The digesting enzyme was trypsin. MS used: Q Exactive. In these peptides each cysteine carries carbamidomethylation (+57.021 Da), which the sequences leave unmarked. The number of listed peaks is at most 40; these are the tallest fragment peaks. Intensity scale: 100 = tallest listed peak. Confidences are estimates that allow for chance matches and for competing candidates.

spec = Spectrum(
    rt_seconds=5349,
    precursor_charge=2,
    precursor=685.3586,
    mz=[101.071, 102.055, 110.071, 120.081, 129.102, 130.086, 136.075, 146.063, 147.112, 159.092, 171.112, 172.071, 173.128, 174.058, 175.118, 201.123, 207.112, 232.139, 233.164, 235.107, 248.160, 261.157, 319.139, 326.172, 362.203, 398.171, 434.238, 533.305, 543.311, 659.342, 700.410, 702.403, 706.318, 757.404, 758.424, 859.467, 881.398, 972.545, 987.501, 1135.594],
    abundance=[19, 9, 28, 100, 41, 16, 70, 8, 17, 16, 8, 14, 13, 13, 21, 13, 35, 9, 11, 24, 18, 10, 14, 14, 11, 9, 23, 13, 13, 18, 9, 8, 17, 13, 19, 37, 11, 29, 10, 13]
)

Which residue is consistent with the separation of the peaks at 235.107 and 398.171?
The gap is 163.064, which matches tyrosine (Y), residue mass 163.063.

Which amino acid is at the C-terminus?
Arginine (R).

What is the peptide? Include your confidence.
SFYLTVQEINR (0.99)

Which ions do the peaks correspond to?
* 120.081 = F immonium
* 136.075 = Y immonium
* 859.467 = y7
* 207.112 = a2
* 972.545 = y8
* 235.107 = b2
* 175.118 = y1
* 101.071 = Q immonium
* 758.424 = y6
* 659.342 = y5
* 201.123 = int. TV
* 173.128 = int. TV-CO
* 1135.594 = y9
* 102.055 = E immonium
* 398.171 = b3

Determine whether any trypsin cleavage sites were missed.
Count: 0.

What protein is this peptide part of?
Palmitoyltransferase (MEDL_53760, A0A8S3UGN7), residues 79 to 89; it is shared, with other genes numbering 1.